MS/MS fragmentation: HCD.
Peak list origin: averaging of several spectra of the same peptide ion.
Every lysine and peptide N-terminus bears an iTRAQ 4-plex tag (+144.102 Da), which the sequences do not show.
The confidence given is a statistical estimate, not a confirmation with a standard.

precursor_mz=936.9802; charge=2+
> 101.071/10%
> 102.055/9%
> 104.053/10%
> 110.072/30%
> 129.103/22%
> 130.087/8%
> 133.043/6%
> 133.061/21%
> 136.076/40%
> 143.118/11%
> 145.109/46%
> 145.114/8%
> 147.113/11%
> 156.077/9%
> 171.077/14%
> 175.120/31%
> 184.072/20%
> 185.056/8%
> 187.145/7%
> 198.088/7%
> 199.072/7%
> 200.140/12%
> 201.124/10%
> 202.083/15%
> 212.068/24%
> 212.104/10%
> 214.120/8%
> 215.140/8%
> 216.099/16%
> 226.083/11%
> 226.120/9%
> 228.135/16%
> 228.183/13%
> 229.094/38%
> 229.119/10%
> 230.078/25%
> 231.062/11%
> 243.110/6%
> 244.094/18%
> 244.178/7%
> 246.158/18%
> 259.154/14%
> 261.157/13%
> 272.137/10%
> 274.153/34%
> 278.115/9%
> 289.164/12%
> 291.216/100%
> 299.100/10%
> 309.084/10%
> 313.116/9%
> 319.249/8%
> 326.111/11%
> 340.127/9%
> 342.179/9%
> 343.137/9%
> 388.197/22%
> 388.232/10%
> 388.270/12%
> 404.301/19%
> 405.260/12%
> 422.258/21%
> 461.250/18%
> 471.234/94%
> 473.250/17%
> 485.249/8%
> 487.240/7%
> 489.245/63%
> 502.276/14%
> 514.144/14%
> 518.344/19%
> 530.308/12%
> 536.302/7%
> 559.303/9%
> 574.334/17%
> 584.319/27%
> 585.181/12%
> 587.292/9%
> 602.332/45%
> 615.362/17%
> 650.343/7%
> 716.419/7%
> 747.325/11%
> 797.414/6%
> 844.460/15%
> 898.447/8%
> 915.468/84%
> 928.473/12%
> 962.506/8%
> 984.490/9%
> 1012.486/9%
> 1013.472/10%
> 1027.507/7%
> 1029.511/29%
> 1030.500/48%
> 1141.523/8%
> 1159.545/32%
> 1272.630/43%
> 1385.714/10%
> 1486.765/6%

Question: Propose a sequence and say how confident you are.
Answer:
1. ENTILENGNEINVNR (confidence 0.99)

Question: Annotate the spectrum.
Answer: imm(E) at 102.06, intact tag at 145.11, y1 at 175.12, a1 at 246.16, y2-NH3 at 272.14, b1 at 274.15, y2 at 289.16, b2 at 388.20, y3 at 388.23, a3 at 461.25, b3-H2O at 471.23, y4-NH3 at 485.25, b3 at 489.25, y4 at 502.28, a4 at 574.33, b4-H2O at 584.32, b4 at 602.33, y5 at 615.36, b6 at 844.46, y8-NH3 at 898.45, y8 at 915.47, p-NH3++ at 928.47, y9-NH3 at 1012.49, y9-NH3 M+1 at 1013.47, y9 at 1029.51, y10-NH3 at 1141.52

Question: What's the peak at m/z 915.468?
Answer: For m/z 915.468, the assignment is y8: the last 8 residues (GNEINVNR), charge 1+.

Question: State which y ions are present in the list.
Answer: y1, y2, y3, y4, y5, y8 and y9.